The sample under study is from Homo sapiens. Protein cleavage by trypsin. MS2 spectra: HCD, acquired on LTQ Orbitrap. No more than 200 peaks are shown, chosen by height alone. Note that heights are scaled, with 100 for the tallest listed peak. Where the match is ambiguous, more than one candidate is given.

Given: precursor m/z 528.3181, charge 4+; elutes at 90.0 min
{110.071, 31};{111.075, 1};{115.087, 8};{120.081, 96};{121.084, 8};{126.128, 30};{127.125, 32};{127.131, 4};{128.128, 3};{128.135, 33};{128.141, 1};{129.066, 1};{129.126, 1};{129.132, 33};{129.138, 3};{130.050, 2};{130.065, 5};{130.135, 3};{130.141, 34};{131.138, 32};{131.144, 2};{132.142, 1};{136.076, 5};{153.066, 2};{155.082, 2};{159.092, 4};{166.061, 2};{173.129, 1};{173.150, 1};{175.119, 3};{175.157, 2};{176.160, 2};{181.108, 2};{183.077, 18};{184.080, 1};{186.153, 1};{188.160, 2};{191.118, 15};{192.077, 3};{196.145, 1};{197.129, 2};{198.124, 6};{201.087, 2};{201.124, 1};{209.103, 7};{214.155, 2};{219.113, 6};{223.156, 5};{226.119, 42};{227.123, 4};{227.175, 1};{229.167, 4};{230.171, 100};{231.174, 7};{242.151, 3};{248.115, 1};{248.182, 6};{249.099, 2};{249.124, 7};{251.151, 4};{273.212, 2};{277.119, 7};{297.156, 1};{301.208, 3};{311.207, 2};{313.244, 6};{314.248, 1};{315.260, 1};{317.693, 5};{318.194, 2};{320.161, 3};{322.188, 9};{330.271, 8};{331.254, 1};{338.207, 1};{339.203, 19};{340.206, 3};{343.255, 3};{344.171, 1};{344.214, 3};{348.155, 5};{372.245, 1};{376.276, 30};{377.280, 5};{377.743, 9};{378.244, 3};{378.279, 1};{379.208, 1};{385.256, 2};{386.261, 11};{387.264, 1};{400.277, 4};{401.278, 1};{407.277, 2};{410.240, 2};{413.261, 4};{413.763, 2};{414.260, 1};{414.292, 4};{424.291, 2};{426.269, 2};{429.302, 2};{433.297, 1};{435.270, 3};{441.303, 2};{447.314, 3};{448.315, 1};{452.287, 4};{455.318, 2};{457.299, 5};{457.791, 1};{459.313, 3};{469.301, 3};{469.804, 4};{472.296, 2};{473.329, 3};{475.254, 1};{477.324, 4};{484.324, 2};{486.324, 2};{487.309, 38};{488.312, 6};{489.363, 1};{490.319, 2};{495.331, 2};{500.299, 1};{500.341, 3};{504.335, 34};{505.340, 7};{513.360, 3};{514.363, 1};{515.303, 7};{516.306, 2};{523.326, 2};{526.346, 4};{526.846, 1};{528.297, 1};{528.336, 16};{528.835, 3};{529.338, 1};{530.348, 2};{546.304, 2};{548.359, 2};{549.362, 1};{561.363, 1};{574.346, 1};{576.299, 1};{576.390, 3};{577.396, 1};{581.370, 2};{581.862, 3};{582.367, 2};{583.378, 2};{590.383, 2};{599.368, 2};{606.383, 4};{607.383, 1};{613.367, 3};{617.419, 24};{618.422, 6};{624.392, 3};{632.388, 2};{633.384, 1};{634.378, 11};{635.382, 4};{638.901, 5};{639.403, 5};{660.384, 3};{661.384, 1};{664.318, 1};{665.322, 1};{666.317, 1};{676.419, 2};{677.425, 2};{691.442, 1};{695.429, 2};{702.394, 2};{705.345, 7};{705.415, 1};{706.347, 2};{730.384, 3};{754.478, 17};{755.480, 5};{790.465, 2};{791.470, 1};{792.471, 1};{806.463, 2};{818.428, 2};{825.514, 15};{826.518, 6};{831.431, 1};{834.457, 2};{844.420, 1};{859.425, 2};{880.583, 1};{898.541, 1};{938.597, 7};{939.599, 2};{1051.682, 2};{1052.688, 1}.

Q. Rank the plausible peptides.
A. (+42.01)-SAFEK(+229.16)PQIIAHIQK(+229.16), very high, 99%

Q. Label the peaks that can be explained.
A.
m/z 230.171: intact tag
m/z 120.081: imm F
m/z 226.119: int. PQ
m/z 487.309: y2-NH3
m/z 504.335: y2
m/z 130.141: reporter ion
m/z 129.132: reporter ion
m/z 128.135: reporter ion
m/z 127.125: reporter ion
m/z 131.138: reporter ion
m/z 110.071: imm H
m/z 376.276: y1
m/z 126.128: reporter ion
m/z 617.419: y3
m/z 339.203: int. PQI
m/z 183.077: b2-H2O
m/z 754.478: y4
m/z 825.514: y5
m/z 191.118: int. AF-CO
m/z 634.378: int. FEK(+229.16)
m/z 377.743: y4^2
m/z 322.188: int. IAH
m/z 121.084: imm F+i
m/z 231.174: intact tag+i
m/z 505.340: y2+i
m/z 249.124: int. FE-CO
m/z 209.103: int. AH
m/z 277.119: int. FE
m/z 938.597: y6
m/z 488.312: y2-NH3+i
m/z 826.518: y5+i
m/z 618.422: y3+i
m/z 198.124: int. PQ-CO
m/z 219.113: int. AF
m/z 755.480: y4+i
m/z 639.403: y9^2+i
m/z 638.901: y9^2
m/z 223.156: int. HI-CO
m/z 348.155: b3
m/z 377.280: y1+i
m/z 251.151: int. HI
m/z 526.346: y7^2
m/z 413.261: y5^2
m/z 469.804: y6^2
m/z 635.382: int. FEK(+229.16)+i
m/z 452.287: int. PQII
m/z 127.131: reporter ion
m/z 227.123: int. PQ+i
m/z 242.151: int. QI
m/z 320.161: a3
m/z 130.135: reporter ion
m/z 660.384: int. PQIIAH
m/z 378.244: y4^2+i
m/z 128.128: reporter ion
m/z 581.862: y8-NH3^2
m/z 129.138: reporter ion
m/z 340.206: int. PQI+i
m/z 435.270: int. IIAH
m/z 201.087: b2
m/z 939.599: y6+i
m/z 214.155: int. QI-CO
m/z 1051.682: y7
m/z 582.367: y8-NH3^2+i
m/z 523.326: int. PQIIA
m/z 181.108: int. AH-CO
m/z 455.318: int. K(+229.16)P
m/z 426.269: y9^3
m/z 486.324: y2-H2O
m/z 834.457: b5
m/z 131.144: reporter ion
m/z 583.378: int. K(+229.16)PQ
m/z 413.763: y5^2+i
m/z 806.463: a5
m/z 526.846: y7^2+i
m/z 1052.688: y7+i
m/z 128.141: reporter ion
m/z 129.126: reporter ion
m/z 227.175: int. II
m/z 705.415: int. AFEK(+229.16)
m/z 132.142: reporter ion+i
m/z 379.208: int. HIQ
m/z 111.075: imm H+i
m/z 661.384: int. PQIIAH+i
m/z 184.080: b2-H2O+i